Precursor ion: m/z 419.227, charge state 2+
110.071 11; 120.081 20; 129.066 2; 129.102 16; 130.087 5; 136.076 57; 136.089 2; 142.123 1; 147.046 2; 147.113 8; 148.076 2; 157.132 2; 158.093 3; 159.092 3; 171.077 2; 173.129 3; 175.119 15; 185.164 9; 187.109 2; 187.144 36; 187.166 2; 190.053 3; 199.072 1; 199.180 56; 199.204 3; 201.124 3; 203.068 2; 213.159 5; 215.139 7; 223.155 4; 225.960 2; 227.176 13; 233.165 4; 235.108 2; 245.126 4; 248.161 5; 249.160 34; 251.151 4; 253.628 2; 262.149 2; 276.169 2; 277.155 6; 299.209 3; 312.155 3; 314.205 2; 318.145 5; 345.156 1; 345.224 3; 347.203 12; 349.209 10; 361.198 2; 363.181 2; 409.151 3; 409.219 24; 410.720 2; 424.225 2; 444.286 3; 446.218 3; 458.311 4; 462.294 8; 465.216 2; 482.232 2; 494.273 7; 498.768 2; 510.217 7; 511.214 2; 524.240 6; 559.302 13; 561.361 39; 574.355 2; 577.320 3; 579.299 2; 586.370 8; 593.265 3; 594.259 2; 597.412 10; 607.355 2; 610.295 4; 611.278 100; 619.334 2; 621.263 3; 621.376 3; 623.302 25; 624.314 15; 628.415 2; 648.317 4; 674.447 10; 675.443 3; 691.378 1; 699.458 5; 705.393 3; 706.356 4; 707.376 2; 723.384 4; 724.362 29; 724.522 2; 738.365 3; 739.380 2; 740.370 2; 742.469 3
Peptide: LLSDFSR, confident
PTMs: none
Chemical formula: C37H60N10O12
Calculated monoisotopic mass: 836.4392 Da
Backbone bonds with an ion: 6 of 6
Residues the ladder does not order: none
Peaks accounted for: 120.08 = F immonium, 158.09 = y1-NH3, 175.12 = y1, 199.18 = a2, 227.18 = b2, 245.13 = y2-NH3, 262.15 = y2, 314.21 = b3, 409.22 = y3, 524.24 = y4, 593.27 = y5-H2O, 594.26 = y5-NH3, 611.28 = y5, 706.36 = y6-H2O, 724.36 = y6
Looks chimeric with: YIVLTTK/2 at m/z 419.26, with 147.11 = y1, 248.16 = y2, 277.16 = b2, 349.21 = y3, 462.29 = y4, 561.36 = y5, 674.45 = y6

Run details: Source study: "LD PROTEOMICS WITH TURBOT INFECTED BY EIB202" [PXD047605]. Organism of origin: Scophthalmus maximus. The sample: material: liver lipid droplets; time: 48 hours post-injection; treatment: PBS injection (control). Digest: trypsin. The instrument was Q Exactive HF, and the fragmentation method was HCD.